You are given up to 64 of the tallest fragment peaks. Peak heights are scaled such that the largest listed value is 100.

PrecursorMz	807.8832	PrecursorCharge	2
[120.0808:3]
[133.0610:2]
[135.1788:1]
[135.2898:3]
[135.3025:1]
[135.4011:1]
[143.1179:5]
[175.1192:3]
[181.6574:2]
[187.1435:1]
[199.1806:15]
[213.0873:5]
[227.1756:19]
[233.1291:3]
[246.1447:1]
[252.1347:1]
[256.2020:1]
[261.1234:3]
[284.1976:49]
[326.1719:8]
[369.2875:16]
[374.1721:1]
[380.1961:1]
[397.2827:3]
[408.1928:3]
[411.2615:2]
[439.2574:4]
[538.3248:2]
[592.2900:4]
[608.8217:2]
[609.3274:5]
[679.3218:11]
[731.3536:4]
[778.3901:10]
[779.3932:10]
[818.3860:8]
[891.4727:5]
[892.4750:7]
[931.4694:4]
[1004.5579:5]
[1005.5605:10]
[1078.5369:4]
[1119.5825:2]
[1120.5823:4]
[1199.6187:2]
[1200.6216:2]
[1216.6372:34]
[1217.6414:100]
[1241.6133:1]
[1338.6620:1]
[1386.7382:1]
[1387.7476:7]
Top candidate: (ac)-SFPYFISPEQAMR (strong)
Modifications: acetylation on the N-terminus; Formula: C75H107N17O21S; Error: -1.8 ppm; Share of listed intensity explained: 7%; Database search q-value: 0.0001; Protein: Proteasome subunit alpha (prcA, P9WHU1); Protein's organism: Mycobacterium tuberculosis; Measured neutral mass: 1613.752 Da
Annotated peaks:
[120.0808:3] imm. F
[133.0610:2] none
[135.1788:1] none
[135.2898:3] none
[135.3025:1] none
[135.4011:1] none
[143.1179:5] none
[175.1192:3] y1
[181.6574:2] none
[187.1435:1] none
[199.1806:15] none
[213.0873:5] none
[227.1756:19] none
[233.1291:3] none
[246.1447:1] none
[252.1347:1] none
[256.2020:1] none
[261.1234:3] none
[284.1976:49] none
[326.1719:8] none
[369.2875:16] none
[374.1721:1] b3
[380.1961:1] none
[397.2827:3] none
[408.1928:3] none
[411.2615:2] none
[439.2574:4] none
[538.3248:2] none
[592.2900:4] none
[608.8217:2] none
[609.3274:5] none
[679.3218:11] none
[731.3536:4] y6
[778.3901:10] none
[779.3932:10] none
[818.3860:8] y7
[891.4727:5] none
[892.4750:7] none
[931.4694:4] y8
[1004.5579:5] none
[1005.5605:10] none
[1078.5369:4] y9
[1119.5825:2] none
[1120.5823:4] none
[1199.6187:2] none
[1200.6216:2] none
[1216.6372:34] none
[1217.6414:100] none
[1241.6133:1] y10
[1338.6620:1] y11
[1386.7382:1] none
[1387.7476:7] none
Probable co-eluting peptide: ILGIPDLLVSGTC(cam)VR/2 at m/z 806.96, with 227.1756 -> b2; 284.1976 -> b3; 397.2827 -> b4; 592.2900 -> y5; 679.3218 -> y6; 778.3901 -> y7; 891.4727 -> y8; 1004.5579 -> y9; 1119.5825 -> y10; 1216.6372 -> y11; 1386.7382 -> y13

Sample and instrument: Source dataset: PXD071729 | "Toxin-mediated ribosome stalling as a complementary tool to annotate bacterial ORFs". Sample from Mycobacterium tuberculosis H37Rv. The proteins had been digested by trypsin. The data come from Orbitrap Eclipse.